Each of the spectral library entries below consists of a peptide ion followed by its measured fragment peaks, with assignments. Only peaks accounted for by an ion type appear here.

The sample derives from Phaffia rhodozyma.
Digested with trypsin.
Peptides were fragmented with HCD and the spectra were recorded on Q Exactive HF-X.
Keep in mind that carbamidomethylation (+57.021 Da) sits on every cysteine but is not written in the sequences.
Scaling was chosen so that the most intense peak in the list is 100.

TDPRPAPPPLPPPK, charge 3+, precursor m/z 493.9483
  129.102  17% "y1-H2O"
  147.113  11% "y1"
  189.087  15% "a2"
  217.082  17% "b2"
  244.165  16% "y2"
  254.161  14% "PR internal"
  319.667  8% "b6²⁺"
  341.218  34% "y3"
  368.192  40% "b7²⁺"
  416.719  13% "b8²⁺"
  422.250  71% "PRPA internal"
  438.271  100% "y4"
  519.302  8% "PRPAP internal"
  632.382  27% "y12²⁺"
  638.325  48% "b6"
  648.407  23% "y6"
  745.460  22% "y7"
Chance of being right: 0.99

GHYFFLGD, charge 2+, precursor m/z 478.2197
  110.072  11% "imm(H)"
  116.034  9% "y1-H2O"
  120.081  27% "imm(F)"
  134.045  100% "y1"
  136.076  5% "imm(Y)"
  167.093  6% "a2"
  171.113  7% "LG internal"
  173.056  22% "y2-H2O"
  191.066  94% "y2"
  195.088  32% "b2"
  283.143  3% "YF-CO internal"
  301.129  6% "HY internal"
  304.150  5% "y3"
  311.139  7% "YF internal"
  340.140  5% "b3-H2O"
  358.151  45% "b3"
  505.219  34% "b4"
  624.293  21% "a5"
  652.287  40% "b5"
  737.377  7% "a6"
  765.372  9% "b6"
Chance of being right: 0.99

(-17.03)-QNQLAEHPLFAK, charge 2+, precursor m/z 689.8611
  110.071  12% "imm(H)"
  120.081  17% "imm(F)"
  129.102  29% "y1-H2O"
  130.086  17% "y1-NH3"
  147.113  25% "y1"
  218.150  18% "y2"
  226.082  22% "b2"
  243.109  14% "NQ internal"
  326.146  10% "a3"
  337.113  10% "b3-NH3"
  354.140  100% "b3"
  358.212  7% "PLF internal"
  365.217  14% "y3"
  439.230  7% "a4"
  467.225  27% "b4"
  478.302  9% "y4"
  538.262  13% "b5"
  575.355  47% "y5"
  681.343  9% "prec-NH3²⁺"
  712.415  17% "y6"
  804.367  14% "b7"
  841.456  16% "y7"
  912.494  35% "y8"
  1014.501  8% "b9"
  1025.574  11% "y9"
  1161.562  7% "b10"
Chance of being right: 0.99